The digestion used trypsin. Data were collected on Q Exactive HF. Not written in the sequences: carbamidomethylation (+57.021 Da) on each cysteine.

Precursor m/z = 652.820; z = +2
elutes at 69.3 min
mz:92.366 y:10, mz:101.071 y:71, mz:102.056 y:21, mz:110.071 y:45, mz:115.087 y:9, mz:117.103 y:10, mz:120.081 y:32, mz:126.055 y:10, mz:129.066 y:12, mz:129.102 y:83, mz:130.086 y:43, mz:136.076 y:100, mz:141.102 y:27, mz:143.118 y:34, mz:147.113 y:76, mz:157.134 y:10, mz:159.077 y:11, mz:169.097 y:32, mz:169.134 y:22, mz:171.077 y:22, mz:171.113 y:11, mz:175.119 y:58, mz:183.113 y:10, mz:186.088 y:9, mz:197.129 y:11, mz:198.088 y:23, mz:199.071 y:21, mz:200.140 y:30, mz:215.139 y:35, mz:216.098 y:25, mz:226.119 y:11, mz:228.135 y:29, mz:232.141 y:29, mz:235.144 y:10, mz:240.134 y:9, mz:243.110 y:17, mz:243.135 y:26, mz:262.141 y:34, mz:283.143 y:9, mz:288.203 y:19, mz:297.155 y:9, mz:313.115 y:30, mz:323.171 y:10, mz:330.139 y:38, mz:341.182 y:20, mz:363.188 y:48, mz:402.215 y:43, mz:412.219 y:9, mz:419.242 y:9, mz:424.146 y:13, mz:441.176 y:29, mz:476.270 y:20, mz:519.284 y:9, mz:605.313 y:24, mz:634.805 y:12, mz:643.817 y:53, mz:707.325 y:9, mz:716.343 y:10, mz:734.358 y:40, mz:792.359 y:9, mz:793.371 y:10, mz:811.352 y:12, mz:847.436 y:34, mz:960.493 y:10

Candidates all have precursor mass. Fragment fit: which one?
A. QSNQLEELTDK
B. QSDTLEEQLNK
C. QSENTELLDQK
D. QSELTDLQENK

Choose A, QSNQLEELTDK. Per candidate, the matched b and y ions number 9 for A, 2 for B, 3 for C and 3 for D.

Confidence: near certain, 99%
Ions assigned: y1-H2O (129.102) | y1 (147.113) | a1 (101.071) | p-H2O^2 (643.817) | y3 (363.188) | y1-NH3 (130.086) | y6 (734.358) | b3 (330.139) | y7 (847.436) | y2 (262.141) | b3-NH3 (313.115) | b4-NH3 (441.176) | b2 (216.098) | y5 (605.313) | b2-H2O (198.088) | b2-NH3 (199.071) | Imm-E (102.056) | y4 (476.270) | b7-H2O (811.352) | y6-H2O (716.343)